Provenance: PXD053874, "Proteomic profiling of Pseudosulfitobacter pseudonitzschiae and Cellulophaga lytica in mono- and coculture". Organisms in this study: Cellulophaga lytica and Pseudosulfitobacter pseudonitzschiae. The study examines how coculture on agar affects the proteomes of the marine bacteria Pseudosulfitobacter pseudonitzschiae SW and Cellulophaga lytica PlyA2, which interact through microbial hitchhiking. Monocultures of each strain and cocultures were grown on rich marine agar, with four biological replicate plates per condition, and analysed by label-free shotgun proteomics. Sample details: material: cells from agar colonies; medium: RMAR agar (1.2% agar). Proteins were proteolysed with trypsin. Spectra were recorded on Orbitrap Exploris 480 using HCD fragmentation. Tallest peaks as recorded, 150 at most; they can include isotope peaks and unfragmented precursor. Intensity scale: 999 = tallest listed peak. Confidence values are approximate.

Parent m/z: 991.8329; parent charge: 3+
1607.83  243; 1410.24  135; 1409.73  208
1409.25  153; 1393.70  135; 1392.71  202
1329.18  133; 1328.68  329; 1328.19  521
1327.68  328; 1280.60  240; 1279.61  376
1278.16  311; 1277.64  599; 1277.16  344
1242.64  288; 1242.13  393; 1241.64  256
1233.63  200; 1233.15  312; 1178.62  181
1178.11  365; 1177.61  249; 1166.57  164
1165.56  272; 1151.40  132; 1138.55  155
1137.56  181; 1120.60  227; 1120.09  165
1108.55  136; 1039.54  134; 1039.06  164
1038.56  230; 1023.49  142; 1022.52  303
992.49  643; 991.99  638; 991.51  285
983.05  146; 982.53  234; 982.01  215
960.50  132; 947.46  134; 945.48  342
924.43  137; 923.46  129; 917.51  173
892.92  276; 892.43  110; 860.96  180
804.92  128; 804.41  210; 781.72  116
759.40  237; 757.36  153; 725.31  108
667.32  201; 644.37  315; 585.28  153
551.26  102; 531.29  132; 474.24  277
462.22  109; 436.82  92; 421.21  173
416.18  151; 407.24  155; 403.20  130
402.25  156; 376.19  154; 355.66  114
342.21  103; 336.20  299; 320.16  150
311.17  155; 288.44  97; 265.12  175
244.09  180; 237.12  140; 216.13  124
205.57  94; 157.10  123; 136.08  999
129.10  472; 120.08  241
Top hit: GVYTAQDYIEILSKLNGYWDIENLR
Posterior probability: 90%
PTMs: none
Backbone bonds with an ion: 20 of 24
Source protein: Acyl-(Acyl-carrier-protein) desaturase (Celly_1131, F0RFL1)
Protein positions: 262-286
Precursor neutral mass: 2972.477 Da
Ion assignments: Y immonium = 136.08 | b22-H2O++ = 1277.64 | y22++ isotope = 1328.19 | a2 = 129.10 | y20++ isotope = 1242.13 | y10 = 1279.61 | y19++ isotope = 1178.11 | y21++ = 1277.16 | y7 = 945.48 | y22++ = 1327.68 | y5 = 644.37 | y20++ 2nd isotope = 1242.64 | b5-H2O = 474.24 | y9 = 1165.56 | y20++ = 1241.64 | y19++ = 1177.61 | y13 = 1607.83 | y6 = 759.40 | y17++ = 1038.56 | y18++ isotope = 1120.60 | y16++ = 982.01 | y13++ = 804.41 | y11 = 1392.71 | y19++ 2nd isotope = 1178.62 | internal QD = 244.09 | y14++ = 860.96 | internal YT = 265.12 | y15++ = 917.51 | b4 = 421.21 | y18++ = 1120.09 | y9 isotope = 1166.57 | y17++ isotope = 1039.06 | y3 = 402.25 | internal TAQD = 416.18 | b3 = 320.16 | internal YT-CO = 237.12 | y8 = 1108.55 | y11 isotope = 1393.70 | y4 = 531.29 | b4-H2O = 403.20 | y13++ isotope = 804.92 | internal SK = 216.13 | b2 = 157.10